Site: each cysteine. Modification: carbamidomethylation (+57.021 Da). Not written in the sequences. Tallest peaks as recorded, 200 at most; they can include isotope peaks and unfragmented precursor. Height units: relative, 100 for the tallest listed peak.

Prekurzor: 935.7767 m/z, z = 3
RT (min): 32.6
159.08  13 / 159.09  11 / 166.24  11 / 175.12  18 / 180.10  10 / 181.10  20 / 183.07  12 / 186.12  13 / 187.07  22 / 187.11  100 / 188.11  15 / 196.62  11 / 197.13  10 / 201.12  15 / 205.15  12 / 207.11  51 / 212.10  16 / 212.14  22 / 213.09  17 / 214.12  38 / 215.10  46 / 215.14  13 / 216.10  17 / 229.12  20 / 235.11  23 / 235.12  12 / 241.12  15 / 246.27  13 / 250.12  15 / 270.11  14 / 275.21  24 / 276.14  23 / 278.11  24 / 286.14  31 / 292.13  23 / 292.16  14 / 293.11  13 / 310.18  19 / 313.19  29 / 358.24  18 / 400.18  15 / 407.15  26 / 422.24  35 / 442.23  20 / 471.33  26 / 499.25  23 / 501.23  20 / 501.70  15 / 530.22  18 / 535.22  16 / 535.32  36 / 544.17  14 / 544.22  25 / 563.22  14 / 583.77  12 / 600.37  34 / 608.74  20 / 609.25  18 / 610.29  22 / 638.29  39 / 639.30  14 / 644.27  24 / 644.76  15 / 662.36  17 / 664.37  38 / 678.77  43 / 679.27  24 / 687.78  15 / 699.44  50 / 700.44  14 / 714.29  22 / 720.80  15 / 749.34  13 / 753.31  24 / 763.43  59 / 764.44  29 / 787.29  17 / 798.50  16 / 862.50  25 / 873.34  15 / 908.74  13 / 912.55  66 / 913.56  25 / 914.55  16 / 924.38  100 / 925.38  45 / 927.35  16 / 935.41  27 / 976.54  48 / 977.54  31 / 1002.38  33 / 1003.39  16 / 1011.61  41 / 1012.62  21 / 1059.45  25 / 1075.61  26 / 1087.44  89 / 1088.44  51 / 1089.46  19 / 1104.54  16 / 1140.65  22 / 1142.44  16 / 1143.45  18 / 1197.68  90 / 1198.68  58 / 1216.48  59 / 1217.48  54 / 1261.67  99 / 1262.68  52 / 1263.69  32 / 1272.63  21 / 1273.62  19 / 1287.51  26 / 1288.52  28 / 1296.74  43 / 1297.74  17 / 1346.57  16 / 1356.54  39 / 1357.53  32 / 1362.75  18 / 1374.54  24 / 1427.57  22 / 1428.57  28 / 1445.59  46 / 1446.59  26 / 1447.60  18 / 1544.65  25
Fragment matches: 275.21 is y2 +KK | 422.24 is y3 +M[Oxidation] | 535.32 is y4 +L | 664.37 is y5 +E | 763.43 is y6 +V | 862.50 is y7 +V | 976.54 is y8 +N | 1075.61 is y9 +V | 1261.67 is y11 +GE | 215.10 is b2 +DV | 501.23 is b5 +TNA | 638.29 is b6 +H | 753.31 is b7 +N[Deamidated] | 924.38 is b9 +GN | 1087.44 is b10 +Y | 544.22 is b10++ | 1216.48 is b11 +E | 608.74 is b11++ | 1287.51 is b12 +A | 644.27 is b12++ | 1374.54 is b13 +S | 687.78 is b13++ | 1445.59 is b14 +A | 1544.65 is b15 +V | 358.24 is y3-CH4SO | 471.33 is y4-CH4SO | 600.37 is y5-CH4SO | 699.44 is y6-CH4SO | 798.50 is y7-CH4SO | 912.55 is y8-CH4SO | 1011.61 is y9-CH4SO | 1140.65 is y10-CH4SO | 1197.68 is y11-CH4SO | 1296.74 is y12-CH4SO | 535.22 is b10-H2O++ | 1356.54 is b13-H2O | 678.77 is b13-H2O++ | 1427.57 is b14-H2O | 714.29 is b14-H2O++ | 187.11 is a2 | 610.29 is a6 | 1059.45 is a10 | 159.08 is internal AS | 186.12 is internal VN-CO | 187.07 is internal GE | 201.12 is internal VT | 214.12 is internal VN | 216.10 is internal TN | 229.12 is internal EV | 250.12 is internal NY-CO | 276.14 is internal M[Oxidation]K | 278.11 is internal NY | 286.14 is internal VGE | 293.11 is internal YE | 313.19 is internal VNV | 400.18 is internal GEVN | 407.15 is internal NYE | 442.23 is internal EVNV | 188.11 is a2 iso1 | 609.25 is b11++ iso1 | 644.76 is b12++ iso1 | 679.27 is b13-H2O++ iso1 | 700.44 is y6-CH4SO iso1 | 764.44 is y6 iso1 | 913.56 is y8-CH4SO iso1 | 914.55 is y8-CH4SO iso2 | 925.38 is b9 iso1 | 977.54 is y8 iso1 | 1012.62 is y9-CH4SO iso1 | 1088.44 is b10 iso1 | 1198.68 is y11-CH4SO iso1 | 1217.48 is b11 iso1 | 1262.68 is y11 iso1 | 1263.69 is y11 iso2 | 1288.52 is b12 iso1 | 1297.74 is y12-CH4SO iso1 | 1357.53 is b13-H2O iso1 | 1428.57 is b14-H2O iso1 | 1446.59 is b14 iso1 | 1447.60 is b14 iso2
Candidate peptides:
1. DVTNAHN[Deamidated]GNYEASAVGEVNVVELM[Oxidation]KK	good, 95%
Modified residues: deamidation on N7 and oxidation on M24 | Elemental formula: C118H189N33O44S | Error: -7.3 ppm | Intensity explained: 77% | Backbone bonds with an ion: 19 of 25 | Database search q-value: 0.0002 | Organism: Flavobacterium johnsoniae | Measured neutral mass: 2804.308 Da

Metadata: In terms of species, the sample is from Flavobacterium johnsoniae UW101. Conditions of this sample: strain: UW101; material: soluble fraction; extract: SDS-PAGE gel bands, trypsin digest. Protein cleavage by trypsin. Measured on Orbitrap Fusion Lumos.